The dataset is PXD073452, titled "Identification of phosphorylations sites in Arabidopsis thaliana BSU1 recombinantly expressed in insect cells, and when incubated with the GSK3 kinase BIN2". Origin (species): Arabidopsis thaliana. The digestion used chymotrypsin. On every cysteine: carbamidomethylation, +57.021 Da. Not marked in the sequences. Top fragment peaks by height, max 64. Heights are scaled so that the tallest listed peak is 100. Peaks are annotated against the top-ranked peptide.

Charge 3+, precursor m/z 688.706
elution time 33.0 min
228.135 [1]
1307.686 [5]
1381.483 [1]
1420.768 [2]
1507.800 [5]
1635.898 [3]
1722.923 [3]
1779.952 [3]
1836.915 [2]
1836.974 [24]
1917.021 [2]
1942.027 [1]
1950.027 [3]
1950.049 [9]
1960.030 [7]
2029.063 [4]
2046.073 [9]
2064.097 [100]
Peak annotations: 1307.686 = y14, 1420.768 = y15, 1507.800 = y16, 1635.898 = y17, 1722.923 = y18, 1779.952 = y19, 1836.974 = y20, 1950.049 = y21, 228.135 = b2, 2064.097 = p
Candidate: NLGGSKSISISVARGGGRGSGF
How sure: very likely, 90%
Modified residues: none; Formula: C86H146N30O29; Calculated monoisotopic mass: 2063.0872 Da; Share of listed intensity explained: 85%; Backbone bonds with an ion: 8 of 21; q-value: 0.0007; Protein match: Keratin, type II cytoskeletal 1 (KRT1, P04264); Residues: 69-90; Neutral mass: 2063.096 Da; Termini: one end was not made by the enzyme; Order taken from the database: S9-F22